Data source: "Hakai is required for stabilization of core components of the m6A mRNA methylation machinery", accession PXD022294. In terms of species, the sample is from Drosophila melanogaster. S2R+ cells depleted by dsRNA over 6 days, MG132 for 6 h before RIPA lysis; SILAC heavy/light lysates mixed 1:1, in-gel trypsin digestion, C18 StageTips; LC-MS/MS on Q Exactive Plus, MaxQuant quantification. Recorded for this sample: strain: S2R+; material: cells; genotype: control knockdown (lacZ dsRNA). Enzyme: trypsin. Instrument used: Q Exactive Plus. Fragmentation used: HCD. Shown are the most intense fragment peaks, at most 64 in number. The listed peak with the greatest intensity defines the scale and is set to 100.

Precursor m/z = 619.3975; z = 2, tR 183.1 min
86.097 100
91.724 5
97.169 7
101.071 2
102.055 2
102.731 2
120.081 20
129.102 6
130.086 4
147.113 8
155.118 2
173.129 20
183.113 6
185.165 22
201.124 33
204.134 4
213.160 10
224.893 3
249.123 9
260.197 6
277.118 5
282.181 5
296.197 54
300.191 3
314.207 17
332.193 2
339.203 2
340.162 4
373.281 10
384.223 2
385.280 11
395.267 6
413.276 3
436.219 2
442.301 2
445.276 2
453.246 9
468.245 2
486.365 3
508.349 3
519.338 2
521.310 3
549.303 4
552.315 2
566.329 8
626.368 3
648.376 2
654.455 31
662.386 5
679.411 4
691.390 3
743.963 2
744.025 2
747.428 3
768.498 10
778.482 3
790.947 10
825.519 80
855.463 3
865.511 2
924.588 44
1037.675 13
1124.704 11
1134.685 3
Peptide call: LSLVGNPAILLK (near certain, 99%)
Elemental formula: C58H104N14O15
Monoisotopic mass: 1236.7806 Da
Matched intensity: 80%
Bonds covered: 10 of 11
Protein match: Membrane-associated protein Hem (Hem, P55162)
Species: Drosophila melanogaster
Observed mass: 1236.780 Da
Order not fixed by the main ion series: P7-A8
Annotated peaks:
* 86.097 = imm L/I
* 825.519 = y8
* 296.197 = b3-H2O
* 924.588 = y9
* 201.124 = b2
* 654.455 = y6
* 185.165 = internal LV-CO
* 173.129 = a2
* 314.207 = b3
* 1037.675 = y10
* 385.280 = a4
* 1124.704 = y11
* 373.281 = y3
* 213.160 = internal LV
* 768.498 = y7
* 147.113 = y1
* 566.329 = b6-H2O
* 260.197 = y2
* 395.267 = b4-H2O
* 183.113 = b2-H2O
* 129.102 = y1-H2O
* 282.181 = internal PAI
* 340.162 = internal GNPA
* 130.086 = y1-NH3
* 486.365 = y4
* 300.191 = internal SLV
* 413.276 = b4
* 508.349 = internal PAILL
* 384.223 = internal LVGN
* 865.511 = b9
* 519.338 = y10 2+